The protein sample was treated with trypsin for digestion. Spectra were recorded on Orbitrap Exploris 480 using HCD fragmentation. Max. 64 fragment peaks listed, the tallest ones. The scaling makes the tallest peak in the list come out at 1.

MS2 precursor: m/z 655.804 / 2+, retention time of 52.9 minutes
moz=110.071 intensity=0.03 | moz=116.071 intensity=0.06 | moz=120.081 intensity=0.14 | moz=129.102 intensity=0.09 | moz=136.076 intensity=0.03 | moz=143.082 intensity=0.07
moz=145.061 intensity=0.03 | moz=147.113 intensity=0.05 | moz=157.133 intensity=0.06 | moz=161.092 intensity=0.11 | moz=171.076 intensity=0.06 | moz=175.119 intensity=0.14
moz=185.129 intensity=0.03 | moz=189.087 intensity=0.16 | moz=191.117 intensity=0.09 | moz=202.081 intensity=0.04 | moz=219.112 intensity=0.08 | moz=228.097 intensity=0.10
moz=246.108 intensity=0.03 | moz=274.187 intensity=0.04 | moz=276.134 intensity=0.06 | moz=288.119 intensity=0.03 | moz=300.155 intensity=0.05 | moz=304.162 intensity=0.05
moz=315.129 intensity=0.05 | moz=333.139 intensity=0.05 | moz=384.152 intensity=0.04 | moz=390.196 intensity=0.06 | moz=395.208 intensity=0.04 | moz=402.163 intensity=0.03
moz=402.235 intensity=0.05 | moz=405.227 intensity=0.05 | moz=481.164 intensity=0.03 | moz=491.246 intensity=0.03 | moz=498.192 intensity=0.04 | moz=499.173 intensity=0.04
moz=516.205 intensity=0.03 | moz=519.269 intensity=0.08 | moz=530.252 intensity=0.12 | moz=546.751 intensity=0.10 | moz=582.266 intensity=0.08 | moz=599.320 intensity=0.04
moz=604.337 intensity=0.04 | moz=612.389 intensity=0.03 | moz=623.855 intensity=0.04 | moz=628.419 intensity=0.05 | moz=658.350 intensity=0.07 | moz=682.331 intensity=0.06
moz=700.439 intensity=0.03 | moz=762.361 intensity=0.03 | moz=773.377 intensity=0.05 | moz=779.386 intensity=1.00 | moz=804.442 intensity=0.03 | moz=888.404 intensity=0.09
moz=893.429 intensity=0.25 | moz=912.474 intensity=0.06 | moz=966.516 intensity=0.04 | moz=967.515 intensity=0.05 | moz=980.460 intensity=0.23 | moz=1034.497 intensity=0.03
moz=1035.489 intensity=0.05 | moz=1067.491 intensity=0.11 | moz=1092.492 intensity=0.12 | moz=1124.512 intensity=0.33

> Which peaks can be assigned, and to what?
175.119 y1; 304.162 y2; 530.252 y4; 658.350 y5; 773.377 y6; 888.404 y7; 1092.492 y9; 546.751 y9++; 582.266 y10++; 219.112 b2; 276.134 b3; 191.117 a2; 120.081 immonium F

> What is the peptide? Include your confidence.
- FAGFDDKPEER: secure
Likely interfering peptide: STGSSNPYNMVR (2+, m/z 656.80): 189.087 b2; 246.108 b3; 274.187 y2; 333.139 b4; 405.227 y3; 519.269 y4; 682.331 y5; 779.386 y6; 893.429 y7; 980.460 y8; 1067.491 y9; 1124.512 y10